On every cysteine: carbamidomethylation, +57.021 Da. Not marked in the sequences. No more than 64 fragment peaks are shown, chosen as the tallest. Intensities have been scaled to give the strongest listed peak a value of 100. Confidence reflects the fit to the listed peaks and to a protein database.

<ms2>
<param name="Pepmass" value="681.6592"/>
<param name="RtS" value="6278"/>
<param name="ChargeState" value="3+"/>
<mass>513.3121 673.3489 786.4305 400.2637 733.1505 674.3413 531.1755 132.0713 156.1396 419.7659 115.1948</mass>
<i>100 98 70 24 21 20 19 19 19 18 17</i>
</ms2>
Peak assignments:
y4+: 513.3121
y5+ +C: 673.3489
y6+ +L: 786.4305
Putative peptide: SYLNSWYEDVLCPIQR
Probability correct: 60%
Not ruled out: none
Precursor neutral mass: 2041.956 Da

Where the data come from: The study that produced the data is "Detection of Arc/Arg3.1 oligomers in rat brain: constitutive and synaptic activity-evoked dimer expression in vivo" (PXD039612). In terms of species, the sample is from Rattus norvegicus. Proteolysis: trypsin. Spectra from Orbitrap Exploris 480, fragmentation method HCD.